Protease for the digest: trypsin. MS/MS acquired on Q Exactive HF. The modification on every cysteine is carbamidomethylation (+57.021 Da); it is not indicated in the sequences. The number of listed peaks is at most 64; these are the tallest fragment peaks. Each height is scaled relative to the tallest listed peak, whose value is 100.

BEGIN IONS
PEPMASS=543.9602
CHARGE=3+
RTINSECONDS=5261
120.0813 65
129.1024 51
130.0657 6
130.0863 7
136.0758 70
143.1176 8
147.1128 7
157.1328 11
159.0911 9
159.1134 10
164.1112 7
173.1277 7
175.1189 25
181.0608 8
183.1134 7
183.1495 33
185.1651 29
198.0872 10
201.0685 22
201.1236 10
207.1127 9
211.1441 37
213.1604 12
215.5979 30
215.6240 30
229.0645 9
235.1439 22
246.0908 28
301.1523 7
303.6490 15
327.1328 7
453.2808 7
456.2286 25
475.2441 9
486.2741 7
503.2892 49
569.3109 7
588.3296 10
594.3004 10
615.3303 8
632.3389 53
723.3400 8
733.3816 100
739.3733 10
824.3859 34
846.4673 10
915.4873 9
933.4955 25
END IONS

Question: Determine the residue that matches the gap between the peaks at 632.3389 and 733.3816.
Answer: The gap is 101.0427, which matches threonine (T), residue mass 101.0477.

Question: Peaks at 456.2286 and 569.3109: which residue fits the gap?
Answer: The gap comes to 113.0823. The residue that fits is leucine or isoleucine (L/I), residue mass 113.0841.

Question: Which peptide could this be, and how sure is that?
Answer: MNPLIQSLTESQLR
How sure: secure

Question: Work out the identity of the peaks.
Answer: y1 = 175.1189, y4 = 503.2892, y5 = 632.3389, y6 = 733.3816, y7 = 846.4673, y8 = 933.4955, b2 = 246.0908, b4 = 456.2286, b5 = 569.3109, y4-NH3 = 486.2741, y8-H2O = 915.4873, b2-NH3 = 229.0645

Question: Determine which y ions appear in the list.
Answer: y1, y4, y5, y6, y7 and y8.

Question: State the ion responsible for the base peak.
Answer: mz=733.3816; ion=y6; description=the last 6 residues (TESQLR), charge 1+

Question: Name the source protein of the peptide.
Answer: Large ribosomal subunit protein bL19 (rplS, Q8DTP5), residues 1 to 14.

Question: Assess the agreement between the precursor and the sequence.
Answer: The m/z calculates to 543.9591, so the error is +1.9 ppm.